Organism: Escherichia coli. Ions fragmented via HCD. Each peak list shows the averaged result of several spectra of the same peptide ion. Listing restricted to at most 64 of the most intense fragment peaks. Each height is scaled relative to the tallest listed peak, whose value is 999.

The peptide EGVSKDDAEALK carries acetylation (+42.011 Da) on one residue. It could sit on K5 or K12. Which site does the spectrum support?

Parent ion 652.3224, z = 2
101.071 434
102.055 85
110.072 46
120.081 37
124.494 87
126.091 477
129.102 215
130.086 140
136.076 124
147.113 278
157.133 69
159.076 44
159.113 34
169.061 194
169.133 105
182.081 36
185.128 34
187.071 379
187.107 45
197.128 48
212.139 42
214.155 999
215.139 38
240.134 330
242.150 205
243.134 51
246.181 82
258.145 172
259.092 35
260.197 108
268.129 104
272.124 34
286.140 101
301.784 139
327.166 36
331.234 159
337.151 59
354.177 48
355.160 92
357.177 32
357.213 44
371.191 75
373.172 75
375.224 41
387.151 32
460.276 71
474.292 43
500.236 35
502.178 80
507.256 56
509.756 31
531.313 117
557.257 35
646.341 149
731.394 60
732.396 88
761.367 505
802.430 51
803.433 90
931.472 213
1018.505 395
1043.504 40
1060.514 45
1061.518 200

site: K5 | peptide: EGVSK[Acetyl]DDAEALK. With the modification on K5 there is a fit to y1 at 147.113, y3 at 331.234 and y7 at 761.367; with it on K12 there is not.

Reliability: high, 99%
Peak identities:
- 147.113: y1
- 260.197: y2
- 331.234: y3
- 460.276: y4
- 531.313: y5
- 646.341: y6
- 761.367: y7
- 931.472: y8
- 1018.505: y9
- 509.756: y9 2+
- 187.071: b2
- 286.140: b3
- 373.172: b4
- 129.102: y1-H2O
- 130.086: y1-NH3
- 169.061: b2-H2O
- 268.129: b3-H2O
- 355.160: b4-H2O
- 102.055: a1
- 159.076: a2
- 258.145: a3
- 157.133: int. AL-CO
- 159.113: int. VS-CO
- 185.128: int. AL
- 187.107: int. VS
- 272.124: int. AEA
- 357.213: int. VSK[Acetyl]
- 387.151: int. DAEA
- 126.091: imm(K(ac)-NH3)